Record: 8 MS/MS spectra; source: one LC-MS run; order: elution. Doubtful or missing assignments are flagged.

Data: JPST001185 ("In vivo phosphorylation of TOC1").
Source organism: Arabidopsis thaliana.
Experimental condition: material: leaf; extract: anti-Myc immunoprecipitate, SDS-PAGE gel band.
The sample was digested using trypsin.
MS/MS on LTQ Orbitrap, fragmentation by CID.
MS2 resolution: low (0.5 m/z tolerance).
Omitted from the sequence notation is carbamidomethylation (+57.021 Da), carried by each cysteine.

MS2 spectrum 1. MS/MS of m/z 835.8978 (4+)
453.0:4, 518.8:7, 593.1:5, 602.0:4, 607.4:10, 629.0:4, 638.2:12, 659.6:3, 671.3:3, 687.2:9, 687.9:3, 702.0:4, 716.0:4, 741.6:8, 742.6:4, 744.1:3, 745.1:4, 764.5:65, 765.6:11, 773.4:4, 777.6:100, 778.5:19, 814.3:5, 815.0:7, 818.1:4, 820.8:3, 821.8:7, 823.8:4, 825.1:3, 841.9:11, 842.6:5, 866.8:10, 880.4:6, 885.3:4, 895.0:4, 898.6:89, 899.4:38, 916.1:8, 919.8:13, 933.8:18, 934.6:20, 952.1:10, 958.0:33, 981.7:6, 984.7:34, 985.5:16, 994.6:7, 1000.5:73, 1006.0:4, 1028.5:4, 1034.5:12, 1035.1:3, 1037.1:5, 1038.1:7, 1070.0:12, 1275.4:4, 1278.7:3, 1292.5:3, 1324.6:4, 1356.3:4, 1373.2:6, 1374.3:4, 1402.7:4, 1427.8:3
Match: DGGLGADGTATSSLAVTAIEPPLDHLAGSHHEPM(+15.99) [80%]
Peaks accounted for:
y14 2+ 777.6
y16 2+ 898.6
y30 3+ 1000.5
b18-H2O 2+ 764.5
y18 2+ 984.7
y17 2+ or b21-H2O 2+ 933.8
y20 2+ or y33-H2O 3+ 1070.0
y19 2+ 1034.5
y15 2+ 841.9
y25 3+ 866.8
y9 994.6
b18 2+ 773.4

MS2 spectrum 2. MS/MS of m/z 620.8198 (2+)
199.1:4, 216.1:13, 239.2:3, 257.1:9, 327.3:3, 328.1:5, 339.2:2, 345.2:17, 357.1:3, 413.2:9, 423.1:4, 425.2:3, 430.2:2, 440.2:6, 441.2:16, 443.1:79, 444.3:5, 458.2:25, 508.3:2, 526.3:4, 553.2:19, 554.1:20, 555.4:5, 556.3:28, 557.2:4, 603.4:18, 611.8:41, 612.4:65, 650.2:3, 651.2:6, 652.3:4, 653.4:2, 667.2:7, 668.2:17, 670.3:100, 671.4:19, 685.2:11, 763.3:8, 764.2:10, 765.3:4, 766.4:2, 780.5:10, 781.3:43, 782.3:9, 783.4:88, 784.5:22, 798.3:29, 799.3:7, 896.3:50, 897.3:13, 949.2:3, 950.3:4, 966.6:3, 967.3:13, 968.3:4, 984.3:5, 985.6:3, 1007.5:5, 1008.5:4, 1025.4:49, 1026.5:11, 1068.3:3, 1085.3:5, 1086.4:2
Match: TNELLNLWTH [99%]
Modifications: none; Mass error: +0.2 ppm; Explained intensity: 83%; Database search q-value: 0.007; Cleavage: one end was not made by the enzyme
Peaks accounted for:
y5 670.3
y6 783.4
y3 443.1
y7 896.3
y8 1025.4
b7-NH3 781.3
prec-H2O 2+ 611.8
b7 798.3
y4 556.3
b4 458.2
y6 iso1 784.5
b5-NH3 554.1
b5-H2O 553.2
y5 iso1 671.4
b6-NH3 668.2
b3 345.2
b4-NH3 441.2
b2 216.1
b8-NH3 967.3
y7 iso1 897.3
y8 iso1 1026.5
b6 685.2
b7-H2O 780.5
b7-NH3 iso1 782.3
y2 257.1
b7 iso1 799.3
b6-H2O 667.2
b4-H2O 440.2
y3 iso1 444.3
b9 1085.3
y8-H2O 1007.5
b8 984.3
b3-NH3 328.1
b2-NH3 199.1
b8-NH3 iso1 968.3
y4 iso1 557.2
b8-H2O 966.6
y3-H2O 425.2
b9 iso1 1086.4
a4 430.2

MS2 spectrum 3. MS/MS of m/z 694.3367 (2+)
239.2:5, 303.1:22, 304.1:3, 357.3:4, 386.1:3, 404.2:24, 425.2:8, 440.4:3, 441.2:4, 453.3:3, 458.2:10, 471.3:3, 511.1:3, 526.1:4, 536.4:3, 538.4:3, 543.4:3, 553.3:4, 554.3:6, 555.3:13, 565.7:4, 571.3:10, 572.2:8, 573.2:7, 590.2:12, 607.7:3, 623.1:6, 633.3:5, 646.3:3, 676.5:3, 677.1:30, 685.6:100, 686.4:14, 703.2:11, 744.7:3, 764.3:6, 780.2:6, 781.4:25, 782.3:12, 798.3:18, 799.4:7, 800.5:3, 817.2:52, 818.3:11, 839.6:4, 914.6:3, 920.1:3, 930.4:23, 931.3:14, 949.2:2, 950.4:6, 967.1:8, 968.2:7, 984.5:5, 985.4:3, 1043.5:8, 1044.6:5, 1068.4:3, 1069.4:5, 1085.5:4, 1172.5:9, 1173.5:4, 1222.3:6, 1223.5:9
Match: TNELLNLWTHM(+15.99) [99%]
Modifications: oxidation on M11; Mass error: -1.0 ppm; Explained intensity: 65%; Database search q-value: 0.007; Cleavage: one end was not made by the enzyme
Peaks accounted for:
prec-H2O 2+ 685.6
y6 817.2
b7-NH3 781.4
y3 404.2
y7 930.4
y2 303.1
b7 798.3
y7 iso1 931.3
y4 590.2
b7-NH3 iso1 782.3
y5 703.2
y6 iso1 818.3
b4 458.2
b5 571.3
y9 1172.5
y8 1043.5
b5-NH3 554.3
y8 iso1 1044.6
b8 984.5
b4-NH3 441.2
y9 iso1 1173.5
b9 1085.5
b5-H2O 553.3
b8 iso1 985.4
y3-H2O 386.1

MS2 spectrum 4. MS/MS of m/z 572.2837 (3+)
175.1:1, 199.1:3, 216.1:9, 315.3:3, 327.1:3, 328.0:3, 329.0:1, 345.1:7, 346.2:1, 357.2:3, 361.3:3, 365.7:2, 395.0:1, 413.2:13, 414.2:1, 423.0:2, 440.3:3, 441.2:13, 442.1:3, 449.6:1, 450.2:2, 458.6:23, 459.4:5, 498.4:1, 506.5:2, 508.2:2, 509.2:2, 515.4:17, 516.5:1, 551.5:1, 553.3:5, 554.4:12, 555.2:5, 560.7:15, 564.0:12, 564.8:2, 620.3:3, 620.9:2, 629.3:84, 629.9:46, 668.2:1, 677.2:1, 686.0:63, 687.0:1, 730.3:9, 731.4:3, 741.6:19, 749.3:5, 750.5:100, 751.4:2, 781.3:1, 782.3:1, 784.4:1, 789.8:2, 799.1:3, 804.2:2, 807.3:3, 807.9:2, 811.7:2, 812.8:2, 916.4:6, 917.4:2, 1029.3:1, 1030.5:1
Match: TNELLN(+0.98)LWTHMWR [75%]
Peaks accounted for:
y11 2+ 750.5
y4 629.3
y10 2+ 686.0
y6 2+ 458.6
y11-H2O 2+ 741.6
y7 2+ 515.4
b4-NH3 441.2
y8-H2O 2+ 564.0
b5-NH3 554.4
y5 730.3
b2 216.1
b3 345.1
y6 916.4
b5-H2O 553.3
b5-NH3 iso1 555.2
y5 iso1 731.4
b3-NH3 328.0
y12 2+ 807.3
y4 2+ 315.3
y2 361.3
b2-NH3 199.1
b3-H2O 327.1
b4-NH3 iso1 442.1
y9-H2O 2+ 620.3
y5 2+ 365.7
y6 iso1 917.4

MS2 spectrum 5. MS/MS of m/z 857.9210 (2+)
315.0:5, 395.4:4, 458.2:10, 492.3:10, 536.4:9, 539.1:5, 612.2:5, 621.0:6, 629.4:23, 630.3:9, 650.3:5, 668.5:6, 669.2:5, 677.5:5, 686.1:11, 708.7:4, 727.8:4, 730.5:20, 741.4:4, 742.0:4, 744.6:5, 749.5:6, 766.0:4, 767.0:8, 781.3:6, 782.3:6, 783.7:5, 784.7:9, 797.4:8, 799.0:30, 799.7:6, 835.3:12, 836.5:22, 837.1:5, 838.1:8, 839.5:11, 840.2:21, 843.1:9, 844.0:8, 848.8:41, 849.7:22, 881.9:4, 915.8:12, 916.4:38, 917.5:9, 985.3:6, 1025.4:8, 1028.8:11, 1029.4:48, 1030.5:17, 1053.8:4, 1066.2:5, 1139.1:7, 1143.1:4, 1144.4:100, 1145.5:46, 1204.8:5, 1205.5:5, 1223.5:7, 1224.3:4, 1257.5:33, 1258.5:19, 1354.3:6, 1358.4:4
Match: TNELLN(+0.98)LWTHMWR [98%]
Modifications: deamidation on N6; Mass error: -1.3 ppm; Explained intensity: 56%; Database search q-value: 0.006
Peaks accounted for:
y8 1144.4
y7 1029.4
y8 iso1 1145.5
prec-H2O 2+ 848.8
y6 916.4
y9 1257.5
y4 or y9 2+ 629.4
y5 730.5
y9 iso1 1258.5
y7 iso1 1030.5
b6 or y10 2+ 686.1
b4 458.2
y3 492.3
y6 iso1 917.5
b10 1223.5
b7-H2O 781.3
b8 985.3
b10-H2O 1205.5
b6-NH3 669.2

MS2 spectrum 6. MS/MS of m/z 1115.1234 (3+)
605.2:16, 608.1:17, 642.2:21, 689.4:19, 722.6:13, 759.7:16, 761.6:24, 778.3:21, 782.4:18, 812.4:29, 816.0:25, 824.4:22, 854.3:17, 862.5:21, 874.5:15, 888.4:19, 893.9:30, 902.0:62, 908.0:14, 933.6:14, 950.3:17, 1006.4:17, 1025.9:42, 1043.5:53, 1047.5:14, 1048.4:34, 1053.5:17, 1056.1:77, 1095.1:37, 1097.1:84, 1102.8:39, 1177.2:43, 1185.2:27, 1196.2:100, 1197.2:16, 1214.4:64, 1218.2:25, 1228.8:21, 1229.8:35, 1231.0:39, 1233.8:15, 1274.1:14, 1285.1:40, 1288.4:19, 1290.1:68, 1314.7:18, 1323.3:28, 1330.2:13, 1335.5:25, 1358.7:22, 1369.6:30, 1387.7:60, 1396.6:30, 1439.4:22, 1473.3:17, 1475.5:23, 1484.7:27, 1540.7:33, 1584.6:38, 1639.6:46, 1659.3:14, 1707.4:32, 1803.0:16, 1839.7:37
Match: NM(+15.99)LSYDFDLVGSDQSDPNTNSTNLFSDDTD [60%]
Peaks accounted for:
b10 1214.4
b25-H2O 2+ 1387.7
y14 1540.7
b25 2+ 1396.6
y7 812.4
b24 2+ 1323.3
b12 1358.7

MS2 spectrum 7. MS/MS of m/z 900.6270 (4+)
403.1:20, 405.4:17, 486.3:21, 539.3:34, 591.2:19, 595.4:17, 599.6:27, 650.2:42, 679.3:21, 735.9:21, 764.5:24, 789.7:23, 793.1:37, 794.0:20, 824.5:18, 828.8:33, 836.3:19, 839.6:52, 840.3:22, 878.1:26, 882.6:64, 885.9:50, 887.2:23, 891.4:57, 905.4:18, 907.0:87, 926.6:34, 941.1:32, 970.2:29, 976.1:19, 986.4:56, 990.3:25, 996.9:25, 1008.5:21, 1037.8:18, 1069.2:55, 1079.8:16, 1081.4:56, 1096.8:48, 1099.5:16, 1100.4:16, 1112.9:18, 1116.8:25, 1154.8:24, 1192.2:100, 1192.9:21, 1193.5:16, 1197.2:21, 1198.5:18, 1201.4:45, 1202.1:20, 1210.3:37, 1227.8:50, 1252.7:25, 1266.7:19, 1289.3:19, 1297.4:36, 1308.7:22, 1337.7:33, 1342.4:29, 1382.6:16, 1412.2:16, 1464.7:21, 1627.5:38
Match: NMLSYDFDLVGSDQSDPNTNSTN(+0.98)LFSDDTDDR [30%]; NMLSYDFDLVGSDQSDPN(+0.98)TNSTNLFSDDTDDR [25%]; NMLSYDFDLVGSDQSDPNTN(+0.98)STNLFSDDTDDR [25%]
Peaks accounted for for the leading candidate:
y16 2+ 907.0
b8 986.4
b9-H2O 1081.4
y22 2+ or b22 2+ 1201.4
y11 2+ 650.2
y8 970.2
b12 1342.4
y10 2+ or b10 2+ 599.6
y6 735.9
b5-H2O 591.2
b10 or y10 1198.5
b9 1099.5

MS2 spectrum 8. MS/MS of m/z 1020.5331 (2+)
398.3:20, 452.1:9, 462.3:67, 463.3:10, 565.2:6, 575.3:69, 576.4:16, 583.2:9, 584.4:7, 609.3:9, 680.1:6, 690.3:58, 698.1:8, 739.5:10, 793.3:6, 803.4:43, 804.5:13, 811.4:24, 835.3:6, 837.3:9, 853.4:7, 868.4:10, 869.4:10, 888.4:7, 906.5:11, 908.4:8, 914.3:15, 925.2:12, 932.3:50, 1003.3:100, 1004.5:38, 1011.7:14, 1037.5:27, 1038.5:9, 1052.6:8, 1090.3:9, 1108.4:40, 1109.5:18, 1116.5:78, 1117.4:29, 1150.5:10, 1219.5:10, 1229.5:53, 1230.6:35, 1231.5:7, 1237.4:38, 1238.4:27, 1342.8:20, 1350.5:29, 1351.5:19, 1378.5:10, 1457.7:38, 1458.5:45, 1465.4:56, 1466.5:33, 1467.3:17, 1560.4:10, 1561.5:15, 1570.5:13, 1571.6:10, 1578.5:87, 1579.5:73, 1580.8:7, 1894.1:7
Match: AEGPDIDIILAEIDLPM(+15.99)AK [98%]
Modifications: oxidation on M17; Mass error: +1.0 ppm; Explained intensity: 84%; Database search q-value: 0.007; Cleavage: one end was not made by the enzyme
Peaks accounted for:
y9 1003.3
b15 1578.5
y10 1116.5
b15 iso1 1579.5
y5 575.3
y4 462.3
y6 690.3
b14 1465.4
y11 1229.5
y8 932.3
y7 803.4
b11 1108.4
y13 1457.7
b12 1237.4
y9 iso1 1004.5
y11 iso1 1230.6
b14 iso1 1466.5
b13 1350.5
y10 iso1 1117.4
b10 1037.5
b12 iso1 1238.4
b8 811.4
y12 1342.8
b13 iso1 1351.5
b11 iso1 1109.5
y5 iso1 576.4
y8-H2O 914.3
prec-H2O 2+ 1011.7
y7 iso1 804.5
y14 1570.5
b9-H2O 906.5
b12-H2O 1219.5
y14 iso1 1571.6
y4 iso1 463.3
b5-H2O 452.1
b10 iso1 1038.5
b11-H2O 1090.3
b6 583.2
b7 698.1
b8-H2O 793.3
b6-H2O 565.2
b7-H2O 680.1